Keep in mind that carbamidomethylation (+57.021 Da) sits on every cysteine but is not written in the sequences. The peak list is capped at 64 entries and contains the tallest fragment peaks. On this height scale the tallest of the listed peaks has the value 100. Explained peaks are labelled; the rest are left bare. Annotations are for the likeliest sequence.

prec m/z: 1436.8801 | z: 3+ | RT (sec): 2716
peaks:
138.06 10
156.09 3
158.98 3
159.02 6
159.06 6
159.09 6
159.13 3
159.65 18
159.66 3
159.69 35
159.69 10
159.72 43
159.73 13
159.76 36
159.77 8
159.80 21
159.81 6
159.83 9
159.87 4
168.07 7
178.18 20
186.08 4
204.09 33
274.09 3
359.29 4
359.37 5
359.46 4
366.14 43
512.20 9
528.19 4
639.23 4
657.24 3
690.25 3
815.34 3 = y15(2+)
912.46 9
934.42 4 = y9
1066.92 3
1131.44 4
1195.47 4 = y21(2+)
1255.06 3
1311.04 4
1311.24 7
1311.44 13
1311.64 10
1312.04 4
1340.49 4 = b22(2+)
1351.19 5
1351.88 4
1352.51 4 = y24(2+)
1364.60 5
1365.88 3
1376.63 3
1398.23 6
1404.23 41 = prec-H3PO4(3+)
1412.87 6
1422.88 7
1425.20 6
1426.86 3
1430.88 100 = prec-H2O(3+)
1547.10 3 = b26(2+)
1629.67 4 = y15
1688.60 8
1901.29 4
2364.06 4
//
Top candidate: EEEEEGEKEEEEEGQEEEEEEDEGVKS(+79.97)DQAEEGGSEK
Est. probability: 40%
Could also be: EEEEEGEKEEEEEGQEEEEEEDEGVKSDQAEEGGS(+79.97)EK (5%)
Too few site-determining ions to place the modification firmly.

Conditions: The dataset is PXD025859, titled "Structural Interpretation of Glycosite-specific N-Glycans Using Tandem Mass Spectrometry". The study develops StrucGP, an algorithm for interpreting site-specific N-glycan structures on intact glycopeptides from tandem mass spectra. Intact glycopeptides from mouse brain, Drosophila cells and a mixture of four standard glycoproteins were analysed, using different combinations of desalting and enrichment columns and exoglycosidase digestions (sialidase, fucosidase, hexosaminidase, galactosidase) to validate the structure assignments. Recorded for this sample: organism: Mus musculus; material: brain; treatment: untreated; extract: MAX glycopeptide enrichment. Enzyme: trypsin. Fragmentation by HCD; spectra measured on Orbitrap Fusion Lumos.